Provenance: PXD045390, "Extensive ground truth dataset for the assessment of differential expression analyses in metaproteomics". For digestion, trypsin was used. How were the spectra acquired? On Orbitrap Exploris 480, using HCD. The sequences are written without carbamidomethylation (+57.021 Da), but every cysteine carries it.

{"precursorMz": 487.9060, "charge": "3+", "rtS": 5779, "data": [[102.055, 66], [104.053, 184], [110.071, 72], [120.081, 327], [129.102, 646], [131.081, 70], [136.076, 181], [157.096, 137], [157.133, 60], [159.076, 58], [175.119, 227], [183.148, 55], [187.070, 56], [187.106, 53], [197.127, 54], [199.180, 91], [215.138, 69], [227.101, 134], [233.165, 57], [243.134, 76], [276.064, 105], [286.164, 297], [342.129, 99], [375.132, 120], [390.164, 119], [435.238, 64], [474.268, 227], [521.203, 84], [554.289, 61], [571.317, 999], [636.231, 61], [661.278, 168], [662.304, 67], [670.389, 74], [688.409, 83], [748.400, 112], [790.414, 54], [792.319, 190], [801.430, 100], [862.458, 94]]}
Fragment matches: y1 +R at 175.119, y4 +GLE at 474.268, y5 +P at 571.317, y5(2+) at 286.164, y6 +V at 670.389, y7 +M at 801.430, b2 +GV at 157.096, b6 at 661.278, b7 +M at 792.319, y5-17 at 554.289, a2 at 129.102, int. VP at 197.127, int. LE-28 at 215.138, int. PE at 227.101, int. LE at 243.134, int. DPE at 342.129, int. PEY at 390.164, int. PEYM at 521.203, E immonium at 102.055, M immonium at 104.053, Y immonium at 136.076
Peptide call: GVDPEYMVPGLER, probability 99%
Mods: none
Formula: C64H100N16O21S
Theoretical neutral mass: 1460.6970 Da
Bonds covered: 6 of 12
Measured neutral mass: 1460.696 Da